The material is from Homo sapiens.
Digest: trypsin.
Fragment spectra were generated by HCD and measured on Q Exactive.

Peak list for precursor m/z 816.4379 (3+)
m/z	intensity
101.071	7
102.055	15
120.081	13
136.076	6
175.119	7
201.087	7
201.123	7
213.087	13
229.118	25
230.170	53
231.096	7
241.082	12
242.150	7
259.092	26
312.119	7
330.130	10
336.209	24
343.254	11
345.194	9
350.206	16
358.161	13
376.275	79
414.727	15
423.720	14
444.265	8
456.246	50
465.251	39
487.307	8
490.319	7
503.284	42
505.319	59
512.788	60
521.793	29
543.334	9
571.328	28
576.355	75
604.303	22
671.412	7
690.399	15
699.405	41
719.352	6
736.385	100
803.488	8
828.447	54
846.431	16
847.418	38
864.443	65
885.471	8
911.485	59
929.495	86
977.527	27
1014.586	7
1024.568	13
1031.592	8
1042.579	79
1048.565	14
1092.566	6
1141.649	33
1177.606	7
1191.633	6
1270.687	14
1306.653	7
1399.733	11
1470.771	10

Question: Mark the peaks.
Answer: 101.071: immonium Q, 102.055: immonium E, 201.087: int EA, 201.123: int VE-CO, 213.087: int ET-H2O, 229.118: int VE, 230.170: cleaved tag, 231.096: int ET, 241.082: int EE-H2O, 242.150: int IQ, 259.092: int EE, 312.119: int EEA-H2O, 330.130: int EEA, 343.254: b1, 358.161: int VEE, 376.275: y1, 423.720: y5-H2O²⁺, 487.307: y2-H2O, 503.284: b2, 505.319: y2, 576.355: y3, 671.412: a4, 699.405: b4, 719.352: y4-NH3, 736.385: y4, 828.447: b5, 846.431: y5-H2O, 847.418: y5-NH3, 864.443: y5, 911.485: b6-H2O, 929.495: b6, 977.527: y6, 1014.586: a7, 1024.568: b7-H2O, 1042.579: b7, 1048.565: y7, 1141.649: b8, 1177.606: y8, 1270.687: b9, 1306.653: y9, 1399.733: b10, 1470.771: b11

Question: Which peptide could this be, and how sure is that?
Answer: (+229.16)-IC(+57.02)PVETLVEEAIQC(+57.02)AEK(+229.16)
Conf.: 0.99

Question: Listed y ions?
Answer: y1, y2, y3, y4, y5, y6, y7, y8 and y9.